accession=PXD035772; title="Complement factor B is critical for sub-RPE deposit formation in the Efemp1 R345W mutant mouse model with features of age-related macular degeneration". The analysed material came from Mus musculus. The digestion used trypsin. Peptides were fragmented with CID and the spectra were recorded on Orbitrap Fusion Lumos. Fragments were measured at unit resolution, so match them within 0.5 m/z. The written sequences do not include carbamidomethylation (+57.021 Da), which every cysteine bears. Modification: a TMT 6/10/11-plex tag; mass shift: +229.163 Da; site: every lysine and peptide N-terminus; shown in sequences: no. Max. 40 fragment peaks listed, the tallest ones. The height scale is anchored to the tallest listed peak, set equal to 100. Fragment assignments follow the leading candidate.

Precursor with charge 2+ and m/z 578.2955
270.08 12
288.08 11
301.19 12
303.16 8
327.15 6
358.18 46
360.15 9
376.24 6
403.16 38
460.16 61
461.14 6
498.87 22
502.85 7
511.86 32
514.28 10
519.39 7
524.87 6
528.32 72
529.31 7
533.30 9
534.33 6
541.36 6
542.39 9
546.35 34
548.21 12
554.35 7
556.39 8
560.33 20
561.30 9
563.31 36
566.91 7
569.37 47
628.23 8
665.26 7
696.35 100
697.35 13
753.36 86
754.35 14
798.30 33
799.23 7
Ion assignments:
mz,ion
270.08,y2-H2O
288.08,y2
303.16,y5-H2O(2+)
376.24,a2
403.16,y3
460.16,y4
461.14,y4+i
533.30,b3
569.37,precursor-H2O(2+)
696.35,b4
697.35,b4+i
753.36,b5
754.35,b5+i
Candidate sequences:
1) SSEYGDLR: moderate, 80%